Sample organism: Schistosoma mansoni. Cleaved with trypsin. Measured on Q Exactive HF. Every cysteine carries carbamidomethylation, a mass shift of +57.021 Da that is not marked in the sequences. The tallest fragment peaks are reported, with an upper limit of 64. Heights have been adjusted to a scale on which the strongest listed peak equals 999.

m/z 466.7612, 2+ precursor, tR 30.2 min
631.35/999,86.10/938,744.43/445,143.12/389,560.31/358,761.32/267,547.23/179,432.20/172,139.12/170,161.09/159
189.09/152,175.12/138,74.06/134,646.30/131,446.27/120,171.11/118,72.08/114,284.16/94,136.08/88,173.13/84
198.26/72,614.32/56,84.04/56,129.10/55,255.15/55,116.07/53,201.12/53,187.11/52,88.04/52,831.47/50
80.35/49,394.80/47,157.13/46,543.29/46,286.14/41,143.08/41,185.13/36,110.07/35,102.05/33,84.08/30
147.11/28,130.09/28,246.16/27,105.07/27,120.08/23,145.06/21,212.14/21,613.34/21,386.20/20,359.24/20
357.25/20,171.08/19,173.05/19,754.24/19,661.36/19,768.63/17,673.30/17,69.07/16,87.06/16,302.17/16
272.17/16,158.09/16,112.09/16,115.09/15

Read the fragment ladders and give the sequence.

A precursor at m/z 466.7612 with charge 2+ means a neutral mass of 931.508 Da.

From a start of water plus a proton (19.018), the y ions read from the C-terminal end:
y1 175.12: +156.10 = R
y2 246.16: +71.04 = A
y3 359.24: +113.08 = L/I
y4 446.27: +87.03 = S
y5 560.31: +114.04 = N
y6 631.35: +71.04 = A
y7 744.43: +113.08 = L/I
y8 831.47: +87.04 = S
From the last y ion to the whole peptide (MH+): 101.05 = T

With a proton (1.007) as the starting point, the b ladder from the N-terminus reads:
b2 189.09: +188.08 = a gap (could be S + T, in either order)
b3 302.17: +113.08 = L/I

The matching peptide is TSIANSIAR; 931.509 Da is its calculated mass. Note that the steps do not separate L from I.

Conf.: 99%
Fragment matches: 74.06 a1; 86.10 imm L/I; 87.06 imm N; 112.09 imm R-NH3; 157.13 int. IA-CO; 158.09 y1-NH3; 161.09 a2; 171.08 b2-H2O; 173.13 int. SI-CO; 175.12 y1; 185.13 int. IA; 189.09 b2; 201.12 int. SI; 246.16 y2; 284.16 b3-H2O; 302.17 b3; 359.24 y3; 386.20 int. SIAN; 446.27 y4; 543.29 y5-NH3; 560.31 y5; 613.34 y6-H2O; 614.32 y6-NH3; 631.35 y6; 744.43 y7; 831.47 y8
Likely interfering peptide: GLDVDCPR, 2+, precursor 466.22. Ions: 171.11 b2; 272.17 y2; 286.14 b3; 432.20 y3; 547.23 y4; 646.30 y5; 761.32 y6